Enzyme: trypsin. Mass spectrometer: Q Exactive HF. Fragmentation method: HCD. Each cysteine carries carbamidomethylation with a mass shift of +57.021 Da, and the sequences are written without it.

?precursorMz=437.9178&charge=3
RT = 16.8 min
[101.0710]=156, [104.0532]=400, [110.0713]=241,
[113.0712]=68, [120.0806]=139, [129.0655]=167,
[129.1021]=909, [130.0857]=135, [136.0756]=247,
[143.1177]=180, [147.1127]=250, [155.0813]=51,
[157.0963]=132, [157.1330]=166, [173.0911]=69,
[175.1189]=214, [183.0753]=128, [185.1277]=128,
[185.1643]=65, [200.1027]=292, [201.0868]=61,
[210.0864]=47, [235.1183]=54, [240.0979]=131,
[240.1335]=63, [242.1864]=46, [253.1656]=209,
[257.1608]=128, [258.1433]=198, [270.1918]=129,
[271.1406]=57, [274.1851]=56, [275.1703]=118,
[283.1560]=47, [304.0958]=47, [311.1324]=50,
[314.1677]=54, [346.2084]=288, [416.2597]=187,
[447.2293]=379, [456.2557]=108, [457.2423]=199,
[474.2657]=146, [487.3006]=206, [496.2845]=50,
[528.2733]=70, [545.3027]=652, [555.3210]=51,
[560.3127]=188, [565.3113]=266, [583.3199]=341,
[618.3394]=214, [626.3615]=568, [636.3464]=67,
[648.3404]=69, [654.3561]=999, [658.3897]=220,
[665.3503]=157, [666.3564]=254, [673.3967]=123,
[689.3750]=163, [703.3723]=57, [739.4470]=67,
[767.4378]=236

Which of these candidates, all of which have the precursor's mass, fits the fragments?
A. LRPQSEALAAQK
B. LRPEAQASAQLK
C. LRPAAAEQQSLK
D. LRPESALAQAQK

The answer is LRPESALAQAQK, option D.

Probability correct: 99%
Fragment matches: imm(Q) (101.0710), y1-18 (129.1021), y1-17 (130.0857), y1 (147.1127), internal-AL-28 (157.1330), b3-18^2 (175.1189), internal-AL (185.1277), internal-AQ (200.1027), b4-17^2 (240.1335), b2-17 (253.1656), y2-18 (257.1608), y2-17 (258.1433), b2 (270.1918), internal-AQA (271.1406), y2 (275.1703), b5-18^2 (283.1560), y3 (346.2084), y4-18 (456.2557), y4-17 (457.2423), y4 (474.2657), b4 (496.2845), y5-17 (528.2733), y5 (545.3027), a5 (555.3210), b5-18 (565.3113), b5 (583.3199), a6 (626.3615), b6-18 (636.3464), b6 (654.3561), y6 (658.3897), a7 (739.4470), b7 (767.4378)